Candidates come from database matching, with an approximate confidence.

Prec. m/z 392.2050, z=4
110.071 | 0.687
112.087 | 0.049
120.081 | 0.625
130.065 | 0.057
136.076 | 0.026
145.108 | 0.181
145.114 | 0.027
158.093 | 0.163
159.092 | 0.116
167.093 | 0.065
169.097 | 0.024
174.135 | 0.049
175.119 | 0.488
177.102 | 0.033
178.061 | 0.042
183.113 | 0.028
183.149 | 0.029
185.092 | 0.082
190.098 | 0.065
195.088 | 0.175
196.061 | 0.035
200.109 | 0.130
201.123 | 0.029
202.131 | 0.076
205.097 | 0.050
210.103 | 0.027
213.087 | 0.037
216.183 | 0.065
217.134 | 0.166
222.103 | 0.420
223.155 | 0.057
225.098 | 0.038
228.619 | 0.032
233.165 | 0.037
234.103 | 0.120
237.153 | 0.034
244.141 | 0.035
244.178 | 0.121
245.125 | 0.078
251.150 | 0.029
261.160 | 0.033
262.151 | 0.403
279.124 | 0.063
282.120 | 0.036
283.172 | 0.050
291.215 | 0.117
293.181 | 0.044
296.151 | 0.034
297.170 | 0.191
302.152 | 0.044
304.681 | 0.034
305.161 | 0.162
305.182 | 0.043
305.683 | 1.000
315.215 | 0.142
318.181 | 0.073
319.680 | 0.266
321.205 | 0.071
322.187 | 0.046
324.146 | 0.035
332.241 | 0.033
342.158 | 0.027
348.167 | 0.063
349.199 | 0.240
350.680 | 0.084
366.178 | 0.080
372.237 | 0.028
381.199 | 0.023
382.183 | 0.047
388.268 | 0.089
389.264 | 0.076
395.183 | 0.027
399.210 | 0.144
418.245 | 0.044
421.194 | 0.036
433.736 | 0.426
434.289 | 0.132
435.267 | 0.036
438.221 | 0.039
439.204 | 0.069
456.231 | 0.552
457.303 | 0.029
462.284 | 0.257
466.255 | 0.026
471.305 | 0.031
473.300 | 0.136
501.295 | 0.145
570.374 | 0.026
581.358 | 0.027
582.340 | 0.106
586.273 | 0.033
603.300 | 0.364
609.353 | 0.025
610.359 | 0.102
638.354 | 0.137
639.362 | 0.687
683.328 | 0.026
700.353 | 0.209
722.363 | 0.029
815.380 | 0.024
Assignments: 175.119 -> y(1) +R, 262.151 -> y(2) +S, 399.210 -> y(3) +H, 200.109 -> y(3)^2+, 456.231 -> y(4) +G, 228.619 -> y(4)^2+, 603.300 -> y(5) +F, 302.152 -> y(5)^2+, 700.353 -> y(6) +P, 350.680 -> y(6)^2+, 815.380 -> y(7) +D, 244.178 -> b(1) +(+144.10)-V, 315.215 -> b(2) +A, 501.295 -> b(3) +W, 638.354 -> b(4) +H, 319.680 -> b(4)^2+, 433.736 -> b(6)^2+ +ID, 158.093 -> y(1)-NH3, 244.141 -> y(2)-H2O, 245.125 -> y(2)-NH3, 381.199 -> y(3)-H2O, 382.183 -> y(3)-NH3, 438.221 -> y(4)-H2O, 439.204 -> y(4)-NH3, 586.273 -> y(5)-NH3, 683.328 -> y(6)-NH3, 216.183 -> a(1), 473.300 -> a(3), 610.359 -> a(4), 167.093 -> internal GH-CO, 177.102 -> internal FG-CO, 185.092 -> internal DP-CO, 195.088 -> internal GH, 205.097 -> internal FG, 213.087 -> internal DP, 223.155 -> internal HI-CO, 225.098 -> internal HS, 251.150 -> internal HI, 282.120 -> internal GHS, 296.151 -> internal WH-CO, 324.146 -> internal WH, 342.158 -> internal FGH, 366.178 -> internal HID, 395.183 -> internal AWH, 110.071 -> imm(H), 112.087 -> imm(R-NH3), 120.081 -> imm(F), 159.092 -> imm(W), 145.108 -> whole tag
ID: (+144.10)-VAWHIDPFGHSR (highly likely)
Modified residues: an iTRAQ 4-plex tag on the N-terminus | Theoretical neutral mass: 1564.8021 Da | Matched intensity: 57% | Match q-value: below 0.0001 | From protein: Lysosomal alpha-mannosidase (Man2b1, O09159) | Residues: 191-202 | Species: Mus musculus | Observed mass: 1564.791 Da | Residues whose order the peaks leave open: none

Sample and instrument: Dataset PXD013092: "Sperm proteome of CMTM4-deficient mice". The sample originates from Mus musculus. Sample details: material: sperm; itraq mix: Cmtm4 knockout and wild type. Peptides were generated by digestion with trypsin. The peptides were measured on Q Exactive.